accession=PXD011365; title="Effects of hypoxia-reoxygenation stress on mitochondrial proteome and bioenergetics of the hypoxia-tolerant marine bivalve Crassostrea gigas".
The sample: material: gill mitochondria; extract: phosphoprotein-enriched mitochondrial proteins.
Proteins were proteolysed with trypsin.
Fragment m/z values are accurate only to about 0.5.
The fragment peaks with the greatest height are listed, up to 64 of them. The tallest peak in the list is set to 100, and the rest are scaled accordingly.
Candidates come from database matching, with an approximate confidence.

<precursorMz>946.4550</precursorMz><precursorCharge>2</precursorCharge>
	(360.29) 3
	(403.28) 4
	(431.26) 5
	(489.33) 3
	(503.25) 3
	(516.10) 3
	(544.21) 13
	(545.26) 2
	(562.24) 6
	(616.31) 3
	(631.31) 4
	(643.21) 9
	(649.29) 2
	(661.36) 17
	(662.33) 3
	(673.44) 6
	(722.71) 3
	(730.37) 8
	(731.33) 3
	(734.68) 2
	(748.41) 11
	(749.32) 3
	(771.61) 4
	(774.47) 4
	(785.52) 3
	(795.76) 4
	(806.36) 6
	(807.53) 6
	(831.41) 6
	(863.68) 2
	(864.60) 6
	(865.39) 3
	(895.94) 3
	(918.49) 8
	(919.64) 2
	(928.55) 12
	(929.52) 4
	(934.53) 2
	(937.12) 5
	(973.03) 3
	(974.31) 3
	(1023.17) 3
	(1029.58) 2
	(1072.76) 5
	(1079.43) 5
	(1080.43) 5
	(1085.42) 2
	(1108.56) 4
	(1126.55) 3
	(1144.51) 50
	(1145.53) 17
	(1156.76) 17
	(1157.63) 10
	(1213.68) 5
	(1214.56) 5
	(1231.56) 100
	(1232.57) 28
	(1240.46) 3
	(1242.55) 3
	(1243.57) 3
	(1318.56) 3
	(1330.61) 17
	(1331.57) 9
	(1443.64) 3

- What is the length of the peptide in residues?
  18 amino acid residues.

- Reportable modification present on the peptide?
  No, none to report.

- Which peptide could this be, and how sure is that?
  EGDFLVSPESGTGLEQAR
ID confidence: almost certain, 99%

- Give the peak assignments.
  503.25 -> y4; 616.31 -> y5; 673.44 -> y6; 774.47 -> y7; 831.41 -> y8; 918.49 -> y9; 1144.51 -> y11; 1231.56 -> y12; 1330.61 -> y13; 1443.64 -> y14; 562.24 -> b5; 661.36 -> b6; 748.41 -> b7; 974.31 -> b9; 1126.55 -> y11-H2O; 431.26 -> b4-H2O; 544.21 -> b5-H2O; 643.21 -> b6-H2O; 730.37 -> b7-H2O; 662.33 -> b6+i; 749.32 -> b7+i; 919.64 -> y9+i; 1145.53 -> y11+i; 1232.57 -> y12+i; 1331.57 -> y13+i

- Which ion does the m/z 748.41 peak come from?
  m/z 748.41 represents b7, namely the first 7 residues (EGDFLVS), charge 1+.

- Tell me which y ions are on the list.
  y4, y5, y6, y7, y8, y9, y11, y12, y13 and y14.